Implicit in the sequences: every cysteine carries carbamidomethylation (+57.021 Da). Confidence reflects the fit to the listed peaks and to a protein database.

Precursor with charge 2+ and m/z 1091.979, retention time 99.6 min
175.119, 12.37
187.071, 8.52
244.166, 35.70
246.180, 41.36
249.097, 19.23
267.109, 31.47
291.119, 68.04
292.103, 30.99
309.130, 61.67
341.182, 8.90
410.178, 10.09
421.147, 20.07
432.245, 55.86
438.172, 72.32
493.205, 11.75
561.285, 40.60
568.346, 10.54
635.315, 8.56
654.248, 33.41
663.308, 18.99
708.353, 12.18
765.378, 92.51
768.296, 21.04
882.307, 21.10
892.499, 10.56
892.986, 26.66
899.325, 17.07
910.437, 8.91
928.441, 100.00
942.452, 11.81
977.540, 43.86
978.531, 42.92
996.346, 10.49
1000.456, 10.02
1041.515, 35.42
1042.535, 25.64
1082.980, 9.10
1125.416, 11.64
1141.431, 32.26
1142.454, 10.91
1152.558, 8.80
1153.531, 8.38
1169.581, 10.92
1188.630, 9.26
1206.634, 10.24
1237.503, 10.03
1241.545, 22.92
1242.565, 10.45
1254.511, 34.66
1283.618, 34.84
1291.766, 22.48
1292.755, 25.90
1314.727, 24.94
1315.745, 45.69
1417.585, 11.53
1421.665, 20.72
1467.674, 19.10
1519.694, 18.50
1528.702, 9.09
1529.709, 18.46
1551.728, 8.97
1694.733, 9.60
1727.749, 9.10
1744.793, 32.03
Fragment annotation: 246.18 y2, 432.25 y4, 561.29 y5, 708.35 y6, 765.38 y7, 928.44 y8, 1041.52 y9, 1169.58 y10, 1283.62 y11, 1528.70 y13, 1744.79 y15, 309.13 b3, 438.17 b4, 654.25 b6, 768.30 b7, 899.33 b8, 1141.43 b10, 1254.51 b11, 1417.59 b12, 910.44 y8-H2O, 1152.56 y10-NH3, 1727.75 y15-NH3, 291.12 b3-H2O, 292.10 b3-NH3, 421.15 b4-NH3, 882.31 b8-NH3, 996.35 b9-NH3, 1237.50 b11-NH3, 410.18 a4, 1082.98 p-NH3++, 187.07 int(EG), 249.10 int(HE-H2O), 267.11 int(HE), 1529.71 y13 isotope
Proposed sequence: GNHETDNMNQIYGFEGEVK as its M+1 isotope
Probability correct: 90%
Other possibilities: -
Molecular formula: C92H136N26O34S
Calculated mass: 2180.9433 Da
Backbone bonds with an ion: 13 of 18
Protein match: Serine/threonine-protein phosphatase 5 (PPP5C, P53041)
Location: 302-320

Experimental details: The origin of the sample is Homo sapiens. The sample was digested using trypsin. The technique used to fragment the peptides was HCD.